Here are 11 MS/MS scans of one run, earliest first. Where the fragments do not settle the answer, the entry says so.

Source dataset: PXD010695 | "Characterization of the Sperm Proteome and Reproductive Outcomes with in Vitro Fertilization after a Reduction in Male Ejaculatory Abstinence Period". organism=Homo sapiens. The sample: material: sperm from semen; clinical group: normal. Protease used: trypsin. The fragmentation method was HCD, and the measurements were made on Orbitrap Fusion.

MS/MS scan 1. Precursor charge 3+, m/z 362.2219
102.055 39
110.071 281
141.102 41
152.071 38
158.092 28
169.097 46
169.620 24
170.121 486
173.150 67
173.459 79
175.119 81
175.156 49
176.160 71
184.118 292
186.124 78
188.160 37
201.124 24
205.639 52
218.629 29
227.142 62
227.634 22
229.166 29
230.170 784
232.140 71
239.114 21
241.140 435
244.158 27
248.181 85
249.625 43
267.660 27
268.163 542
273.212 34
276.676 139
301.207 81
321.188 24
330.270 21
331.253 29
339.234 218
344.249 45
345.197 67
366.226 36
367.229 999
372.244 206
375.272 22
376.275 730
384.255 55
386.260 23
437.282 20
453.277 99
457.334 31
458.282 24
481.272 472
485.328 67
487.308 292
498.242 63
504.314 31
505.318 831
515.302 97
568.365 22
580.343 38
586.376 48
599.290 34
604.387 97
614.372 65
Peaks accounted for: no ion series assigned
Interpretation: unidentified

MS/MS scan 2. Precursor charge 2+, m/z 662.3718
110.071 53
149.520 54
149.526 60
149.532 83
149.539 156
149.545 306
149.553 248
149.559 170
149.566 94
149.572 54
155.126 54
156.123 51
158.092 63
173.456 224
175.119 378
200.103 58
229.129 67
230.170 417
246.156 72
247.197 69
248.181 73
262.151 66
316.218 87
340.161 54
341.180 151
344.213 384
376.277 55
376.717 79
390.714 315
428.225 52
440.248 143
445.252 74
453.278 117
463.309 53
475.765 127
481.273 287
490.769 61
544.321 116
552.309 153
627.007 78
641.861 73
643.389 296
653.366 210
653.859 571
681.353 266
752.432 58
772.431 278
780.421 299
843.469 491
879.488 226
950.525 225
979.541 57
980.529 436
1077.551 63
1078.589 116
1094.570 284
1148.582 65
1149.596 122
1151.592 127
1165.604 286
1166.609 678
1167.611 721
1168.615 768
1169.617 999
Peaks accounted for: no ion series assigned
Interpretation: not identified

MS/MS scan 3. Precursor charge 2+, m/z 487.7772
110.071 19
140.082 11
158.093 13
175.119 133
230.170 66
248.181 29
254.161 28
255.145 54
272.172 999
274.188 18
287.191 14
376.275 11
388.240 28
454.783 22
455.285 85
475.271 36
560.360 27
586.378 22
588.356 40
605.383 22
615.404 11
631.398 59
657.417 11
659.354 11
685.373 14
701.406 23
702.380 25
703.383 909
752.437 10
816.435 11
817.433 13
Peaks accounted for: y1-17 158.09 | y1 175.12 | whole tag 230.17 | y2-18 254.16 | y2-17 255.15 | y2 272.17 | b1 287.19 | b2 388.24 | b3 475.27 | a4 560.36 | b4 588.36 | b5-18 685.37 | b5 703.38
Interpretation: (tmt)-GTSLDPR
ID confidence: probable, 85%

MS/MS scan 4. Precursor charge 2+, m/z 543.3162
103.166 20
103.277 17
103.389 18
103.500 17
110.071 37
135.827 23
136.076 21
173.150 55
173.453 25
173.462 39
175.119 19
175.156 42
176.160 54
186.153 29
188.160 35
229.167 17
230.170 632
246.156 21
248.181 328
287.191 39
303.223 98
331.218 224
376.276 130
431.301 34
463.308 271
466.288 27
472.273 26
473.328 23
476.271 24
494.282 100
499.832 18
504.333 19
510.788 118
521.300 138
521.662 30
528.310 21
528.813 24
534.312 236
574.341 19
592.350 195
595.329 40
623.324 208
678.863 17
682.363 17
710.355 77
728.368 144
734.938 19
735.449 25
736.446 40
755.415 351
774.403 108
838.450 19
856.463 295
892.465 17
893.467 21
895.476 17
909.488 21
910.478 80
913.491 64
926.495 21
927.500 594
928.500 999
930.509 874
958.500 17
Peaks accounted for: no ion series assigned
Interpretation: no confident match

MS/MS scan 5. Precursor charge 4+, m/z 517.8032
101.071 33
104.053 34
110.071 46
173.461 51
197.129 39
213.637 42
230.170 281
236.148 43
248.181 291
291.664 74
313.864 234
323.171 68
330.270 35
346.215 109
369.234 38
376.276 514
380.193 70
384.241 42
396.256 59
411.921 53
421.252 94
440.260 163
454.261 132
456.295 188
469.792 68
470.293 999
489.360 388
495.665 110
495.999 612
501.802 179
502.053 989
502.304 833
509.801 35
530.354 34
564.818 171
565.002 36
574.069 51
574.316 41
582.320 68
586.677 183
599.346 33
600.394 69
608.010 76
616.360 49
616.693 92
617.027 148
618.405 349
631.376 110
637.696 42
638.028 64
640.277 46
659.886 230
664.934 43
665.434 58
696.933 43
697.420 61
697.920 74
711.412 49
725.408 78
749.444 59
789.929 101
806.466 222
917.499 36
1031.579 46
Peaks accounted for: no ion series assigned
Interpretation: unassigned

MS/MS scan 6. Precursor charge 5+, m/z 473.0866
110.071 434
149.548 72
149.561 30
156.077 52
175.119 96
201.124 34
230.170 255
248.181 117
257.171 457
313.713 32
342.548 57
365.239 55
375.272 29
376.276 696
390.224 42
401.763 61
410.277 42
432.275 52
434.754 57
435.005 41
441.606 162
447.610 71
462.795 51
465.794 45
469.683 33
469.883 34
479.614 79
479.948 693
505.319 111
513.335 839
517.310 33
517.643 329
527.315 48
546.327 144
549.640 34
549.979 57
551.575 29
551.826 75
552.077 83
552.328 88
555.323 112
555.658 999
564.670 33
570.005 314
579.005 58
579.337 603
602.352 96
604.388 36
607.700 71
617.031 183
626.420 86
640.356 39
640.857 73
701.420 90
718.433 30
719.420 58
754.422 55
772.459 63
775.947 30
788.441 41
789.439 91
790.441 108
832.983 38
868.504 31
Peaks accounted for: no ion series assigned
Interpretation: no reliable match

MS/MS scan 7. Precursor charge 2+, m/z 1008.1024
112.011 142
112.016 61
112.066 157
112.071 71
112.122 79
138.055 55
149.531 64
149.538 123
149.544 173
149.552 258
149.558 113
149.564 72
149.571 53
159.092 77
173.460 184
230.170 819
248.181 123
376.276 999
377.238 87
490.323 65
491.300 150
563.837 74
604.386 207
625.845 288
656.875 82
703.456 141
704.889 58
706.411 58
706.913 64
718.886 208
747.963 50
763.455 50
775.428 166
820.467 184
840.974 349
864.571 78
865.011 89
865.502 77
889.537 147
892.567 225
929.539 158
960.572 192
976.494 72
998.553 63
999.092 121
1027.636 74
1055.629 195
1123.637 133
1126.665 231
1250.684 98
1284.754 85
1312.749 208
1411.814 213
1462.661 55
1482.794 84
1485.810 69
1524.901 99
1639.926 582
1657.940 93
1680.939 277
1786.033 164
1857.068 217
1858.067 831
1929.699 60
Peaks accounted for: no ion series assigned
Interpretation: no peptide assigned

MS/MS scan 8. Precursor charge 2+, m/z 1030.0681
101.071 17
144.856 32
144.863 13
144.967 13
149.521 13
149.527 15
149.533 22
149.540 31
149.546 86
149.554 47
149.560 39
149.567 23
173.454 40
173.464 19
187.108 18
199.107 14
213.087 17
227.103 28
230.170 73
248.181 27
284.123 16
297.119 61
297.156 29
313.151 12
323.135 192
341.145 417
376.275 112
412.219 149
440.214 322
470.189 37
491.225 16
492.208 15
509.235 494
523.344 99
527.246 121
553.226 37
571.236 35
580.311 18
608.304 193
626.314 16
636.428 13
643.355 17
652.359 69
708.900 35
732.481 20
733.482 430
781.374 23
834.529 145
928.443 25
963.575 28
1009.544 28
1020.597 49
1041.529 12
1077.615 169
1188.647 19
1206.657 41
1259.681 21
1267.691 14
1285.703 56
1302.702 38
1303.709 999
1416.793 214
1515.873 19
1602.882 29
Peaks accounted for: no ion series assigned
Interpretation: unidentified

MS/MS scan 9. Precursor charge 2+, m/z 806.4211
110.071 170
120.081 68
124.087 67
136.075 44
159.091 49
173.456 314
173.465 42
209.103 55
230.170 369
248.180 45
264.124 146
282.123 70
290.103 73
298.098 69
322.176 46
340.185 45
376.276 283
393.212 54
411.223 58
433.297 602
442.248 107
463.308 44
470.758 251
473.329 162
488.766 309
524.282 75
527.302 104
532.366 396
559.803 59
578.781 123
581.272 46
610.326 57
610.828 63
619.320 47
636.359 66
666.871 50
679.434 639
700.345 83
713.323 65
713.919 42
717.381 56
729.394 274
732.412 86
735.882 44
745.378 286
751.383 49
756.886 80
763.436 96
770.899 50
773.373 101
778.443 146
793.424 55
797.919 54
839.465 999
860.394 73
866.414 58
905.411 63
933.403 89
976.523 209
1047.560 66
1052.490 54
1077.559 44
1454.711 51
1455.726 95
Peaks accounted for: no ion series assigned
Interpretation: no peptide assigned

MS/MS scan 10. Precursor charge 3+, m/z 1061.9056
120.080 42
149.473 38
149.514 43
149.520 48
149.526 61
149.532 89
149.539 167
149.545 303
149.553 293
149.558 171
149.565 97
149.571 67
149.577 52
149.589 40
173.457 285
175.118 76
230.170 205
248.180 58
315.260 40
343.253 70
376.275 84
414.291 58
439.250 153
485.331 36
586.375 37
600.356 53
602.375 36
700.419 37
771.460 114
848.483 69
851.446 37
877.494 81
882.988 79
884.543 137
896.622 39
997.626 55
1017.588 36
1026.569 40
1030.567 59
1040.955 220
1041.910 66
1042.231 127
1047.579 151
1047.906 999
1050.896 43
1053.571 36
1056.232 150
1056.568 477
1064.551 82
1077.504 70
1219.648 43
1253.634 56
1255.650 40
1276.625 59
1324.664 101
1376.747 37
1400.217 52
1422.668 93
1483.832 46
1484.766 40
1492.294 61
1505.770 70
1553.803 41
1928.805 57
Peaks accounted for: no ion series assigned
Interpretation: unassigned

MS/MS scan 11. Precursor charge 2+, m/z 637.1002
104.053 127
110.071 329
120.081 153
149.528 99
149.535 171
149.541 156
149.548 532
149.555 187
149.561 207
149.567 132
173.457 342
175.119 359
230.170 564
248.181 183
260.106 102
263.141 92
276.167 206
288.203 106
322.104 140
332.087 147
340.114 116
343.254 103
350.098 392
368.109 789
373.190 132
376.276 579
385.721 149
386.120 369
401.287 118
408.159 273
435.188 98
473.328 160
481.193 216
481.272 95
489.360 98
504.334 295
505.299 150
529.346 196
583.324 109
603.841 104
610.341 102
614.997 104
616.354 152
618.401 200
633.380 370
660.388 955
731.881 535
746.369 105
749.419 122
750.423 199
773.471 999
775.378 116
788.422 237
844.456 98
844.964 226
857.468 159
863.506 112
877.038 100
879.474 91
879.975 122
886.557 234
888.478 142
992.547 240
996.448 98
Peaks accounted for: no ion series assigned
Interpretation: none found